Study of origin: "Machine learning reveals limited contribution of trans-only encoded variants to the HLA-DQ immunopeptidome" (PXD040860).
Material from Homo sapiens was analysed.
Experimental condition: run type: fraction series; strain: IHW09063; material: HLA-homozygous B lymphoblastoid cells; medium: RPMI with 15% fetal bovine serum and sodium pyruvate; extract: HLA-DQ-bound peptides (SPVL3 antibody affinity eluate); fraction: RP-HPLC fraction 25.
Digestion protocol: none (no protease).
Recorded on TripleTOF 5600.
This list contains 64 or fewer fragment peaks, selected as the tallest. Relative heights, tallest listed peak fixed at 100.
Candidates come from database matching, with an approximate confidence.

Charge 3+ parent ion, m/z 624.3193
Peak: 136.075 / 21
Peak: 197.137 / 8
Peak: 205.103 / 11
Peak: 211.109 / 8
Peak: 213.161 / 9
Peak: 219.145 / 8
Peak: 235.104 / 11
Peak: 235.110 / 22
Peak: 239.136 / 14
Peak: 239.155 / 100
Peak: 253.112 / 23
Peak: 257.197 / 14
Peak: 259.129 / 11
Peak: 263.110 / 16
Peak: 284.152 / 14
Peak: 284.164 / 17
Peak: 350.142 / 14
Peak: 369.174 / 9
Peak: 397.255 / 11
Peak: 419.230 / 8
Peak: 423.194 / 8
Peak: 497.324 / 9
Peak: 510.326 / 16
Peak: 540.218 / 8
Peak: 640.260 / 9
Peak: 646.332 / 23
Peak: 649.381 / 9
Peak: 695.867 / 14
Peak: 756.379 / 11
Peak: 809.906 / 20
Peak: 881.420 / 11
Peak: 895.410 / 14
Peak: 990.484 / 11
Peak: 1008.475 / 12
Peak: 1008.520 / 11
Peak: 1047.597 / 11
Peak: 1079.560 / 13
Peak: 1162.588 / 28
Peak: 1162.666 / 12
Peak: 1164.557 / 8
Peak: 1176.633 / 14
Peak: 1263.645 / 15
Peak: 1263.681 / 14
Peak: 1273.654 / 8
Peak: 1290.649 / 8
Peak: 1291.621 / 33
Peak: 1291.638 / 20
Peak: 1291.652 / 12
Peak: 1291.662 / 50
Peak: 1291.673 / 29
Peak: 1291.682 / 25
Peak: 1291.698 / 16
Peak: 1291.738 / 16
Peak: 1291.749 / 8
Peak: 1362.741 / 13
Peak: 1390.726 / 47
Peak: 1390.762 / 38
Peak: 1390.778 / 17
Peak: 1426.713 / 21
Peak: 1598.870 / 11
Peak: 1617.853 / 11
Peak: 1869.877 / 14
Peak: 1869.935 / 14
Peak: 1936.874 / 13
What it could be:
1. SPVLIIHGTEDEVIDFS	confident
Mods: none | Theoretical neutral mass: 1869.9360 Da | Precursor error: +0.0 ppm | Matched intensity: 27% | Backbone bonds with an ion: 8 of 16 | Measured neutral mass: 1869.936 Da
Explained peaks:
* 235.110 = y2-H2O
* 253.112 = y2
* 284.164 = b3
* 350.142 = y3-H2O
* 397.255 = b4
* 510.326 = b5
* 646.332 = b12++
* 695.867 = b13++
* 809.906 = b15++
* 1047.597 = b10
* 1162.588 = b11
* 1263.645 = a12
* 1273.654 = b12-H2O
* 1291.652 = b12
* 1362.741 = a13
* 1390.726 = b13